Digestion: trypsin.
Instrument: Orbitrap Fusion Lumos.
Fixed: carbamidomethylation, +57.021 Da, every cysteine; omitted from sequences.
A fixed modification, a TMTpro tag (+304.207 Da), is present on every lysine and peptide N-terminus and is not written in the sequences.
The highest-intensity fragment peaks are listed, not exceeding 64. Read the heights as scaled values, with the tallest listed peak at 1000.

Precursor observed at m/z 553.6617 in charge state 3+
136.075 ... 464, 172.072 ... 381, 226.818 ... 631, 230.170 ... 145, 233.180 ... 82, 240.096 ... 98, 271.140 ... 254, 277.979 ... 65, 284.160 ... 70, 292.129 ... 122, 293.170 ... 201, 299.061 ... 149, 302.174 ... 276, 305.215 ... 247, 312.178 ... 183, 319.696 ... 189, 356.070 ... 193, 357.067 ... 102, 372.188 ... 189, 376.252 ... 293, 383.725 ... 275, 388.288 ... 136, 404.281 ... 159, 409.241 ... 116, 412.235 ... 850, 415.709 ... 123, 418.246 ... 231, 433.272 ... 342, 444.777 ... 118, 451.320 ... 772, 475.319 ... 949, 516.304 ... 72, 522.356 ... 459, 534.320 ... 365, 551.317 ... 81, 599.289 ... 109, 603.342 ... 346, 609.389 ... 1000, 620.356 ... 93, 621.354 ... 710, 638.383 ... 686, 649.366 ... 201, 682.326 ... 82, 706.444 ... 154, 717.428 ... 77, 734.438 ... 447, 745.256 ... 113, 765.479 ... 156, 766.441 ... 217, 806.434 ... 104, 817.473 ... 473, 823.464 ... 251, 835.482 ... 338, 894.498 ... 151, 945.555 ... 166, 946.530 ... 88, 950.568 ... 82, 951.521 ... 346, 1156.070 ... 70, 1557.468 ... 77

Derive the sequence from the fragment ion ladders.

Neutral mass 1657.963 Da (precursor m/z 553.6617, 3+).

y-ion series, C-terminus onward, starting at 19.018 (water plus a proton):
y1 451.320: +432.302 = K(+304.21)
y2 522.356: +71.036 = A
y3 609.389: +87.033 = S
y? 765.479: +156.090 = possibly R, or G + V
The whole peptide (MH+) lies 893.49 above the last y ion, matching a gap (residues unknown)

The b series goes from the N-terminus, and its starting value is a proton (1.007):
b1 376.252: +375.245 = A with the terminal +304.21
b2 475.319: +99.067 = V
b3 638.383: +163.064 = Y
b4 766.441: +128.058 = Q
b5 823.464: +57.023 = G
b6 894.498: +71.034 = A
b7 951.521: +57.023 = G

Between the cleavages of b 951.521 and y 609.389, by the precursor mass: 99.07 = V

The match is AVYQGAGVSAK (calculated mass 1657.965 Da).

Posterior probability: 99%
Identified fragments: 136.075 -> immonium Y; 305.215 -> whole tag; 376.252 -> b1; 451.320 -> y1; 475.319 -> b2; 522.356 -> y2; 609.389 -> y3; 638.383 -> b3; 765.479 -> y5; 766.441 -> b4; 806.434 -> b5-NH3; 823.464 -> b5; 894.498 -> b6; 951.521 -> b7